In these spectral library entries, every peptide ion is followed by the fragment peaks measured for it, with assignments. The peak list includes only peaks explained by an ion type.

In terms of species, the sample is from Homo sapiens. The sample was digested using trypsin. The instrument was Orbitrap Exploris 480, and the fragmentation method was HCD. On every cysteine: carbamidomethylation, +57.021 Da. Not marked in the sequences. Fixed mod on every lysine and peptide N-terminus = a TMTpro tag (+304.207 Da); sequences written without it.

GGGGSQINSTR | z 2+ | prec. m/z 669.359
112.087   178 immonium R-NH3 / 158.092   306 y1-NH3 / 175.119   1000 y1 / 202.082   75 internal GGS / 259.140   282 y2-NH3 /
276.167   745 y2 / 305.214   119 intact tag / 346.172   87 y3-NH3 / 362.236   171 b1 / 363.199   198 y3 /
460.215   353 y4-NH3 / 476.278   81 b3 / 477.241   200 y4 / 533.301   280 b4 / 590.324   151 y5 /
620.332   245 b5 / 660.848   97 precursor-NH3++ / 718.385   108 y6 / 720.397   144 a6 / 730.380   86 b6-H2O /
748.391   875 b6 / 833.479   79 a7 / 861.475   216 b7 / 919.458   84 y9 / 975.519   111 b8 /
976.477   155 y10
ID confidence: 99%

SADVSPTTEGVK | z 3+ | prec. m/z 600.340
305.214   413 intact tag / 392.247   120 b1 / 451.320   1000 y1 / 463.284   100 b2 / 550.388   147 y2 /
578.310   950 b3 / 607.410   514 y3 / 649.384   71 a4 / 677.379   464 b4 / 736.413   68 a5 /
746.400   287 b5-H2O / 764.411   822 b5 / 837.499   75 y5
ID confidence: 99%

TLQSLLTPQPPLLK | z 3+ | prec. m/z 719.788
183.149   224 internal PL-CO / 195.113   51 internal PP / 198.123   105 internal PQ-CO / 201.124   64 internal SL / 211.144   188 internal PL /
215.139   72 internal LT / 226.118   293 internal PQ / 305.214   256 intact tag / 308.197   101 internal PPL / 387.774   294 y4++ /
406.262   235 b1 / 421.280   82 internal PPLL / 436.300   1000 y5++ / 451.320   901 y1 / 519.346   248 b2 /
564.404   496 y2 / 647.406   356 b3 / 677.488   186 y3 / 716.427   349 b4-H2O / 734.437   601 b4 /
774.541   400 y4 / 819.524   143 a5 / 829.510   149 b5-H2O / 847.521   491 b5 / 871.593   638 y5 /
960.605   228 b6 / 1043.643   55 b7-H2O / 1061.655   168 b7
ID confidence: 99%

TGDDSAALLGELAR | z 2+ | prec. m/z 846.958
112.087   148 immonium R-NH3 / 158.092   152 y1-NH3 / 175.119   1000 y1 / 305.214   553 intact tag / 359.240   214 y3 /
406.262   154 b1 / 578.309   150 b3 / 693.337   115 b4 / 851.405   120 b6 / 922.443   350 b7 /
1000.579   808 y10 / 1115.604   443 y11 / 1287.656   119 y13
ID confidence: 99%